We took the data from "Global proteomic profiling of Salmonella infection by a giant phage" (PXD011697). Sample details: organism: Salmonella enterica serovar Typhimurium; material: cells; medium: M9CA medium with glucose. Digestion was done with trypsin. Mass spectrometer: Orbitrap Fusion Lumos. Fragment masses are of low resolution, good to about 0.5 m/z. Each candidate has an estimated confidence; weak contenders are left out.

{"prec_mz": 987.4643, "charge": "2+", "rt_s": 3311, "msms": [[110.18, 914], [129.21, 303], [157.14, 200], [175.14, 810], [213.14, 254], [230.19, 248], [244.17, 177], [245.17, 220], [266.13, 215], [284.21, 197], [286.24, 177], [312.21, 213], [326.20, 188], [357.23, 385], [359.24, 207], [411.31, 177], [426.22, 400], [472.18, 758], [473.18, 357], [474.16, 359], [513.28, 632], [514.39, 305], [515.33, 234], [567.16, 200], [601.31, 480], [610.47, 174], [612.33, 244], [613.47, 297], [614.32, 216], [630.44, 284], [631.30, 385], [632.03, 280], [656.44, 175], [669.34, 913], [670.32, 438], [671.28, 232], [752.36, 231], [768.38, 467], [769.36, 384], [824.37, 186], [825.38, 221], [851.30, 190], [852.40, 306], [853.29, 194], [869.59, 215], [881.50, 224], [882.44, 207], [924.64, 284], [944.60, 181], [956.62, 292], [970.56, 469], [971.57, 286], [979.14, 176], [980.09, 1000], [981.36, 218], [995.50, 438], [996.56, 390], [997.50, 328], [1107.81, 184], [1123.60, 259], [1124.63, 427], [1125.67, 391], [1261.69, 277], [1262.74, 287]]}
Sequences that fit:
1. [-17.0265]-QMNDEIHQNLVGVSNHR | 0.99
Modified residues: cyclisation to pyroglutamate on the N-terminus | Chemical formula: C81H128N28O28S | Calculated monoisotopic mass: 1972.9174 Da | Mass error: -1.7 ppm | Backbone bonds with an ion: 13 of 16 | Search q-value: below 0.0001
Fragment annotation: {"175.14": "y1", "312.21": "y2", "426.22": "y3", "513.28": "y4", "612.33": "y5", "669.34": "y6", "768.38": "y7", "881.50": "y8", "995.50": "y9", "1123.60": "y10", "752.36": "y13++", "357.23": "b3", "472.18": "b4", "601.31": "b5", "851.30": "b7", "157.14": "y1-H2O", "110.18": "immonium H", "670.32": "y6 isotope"}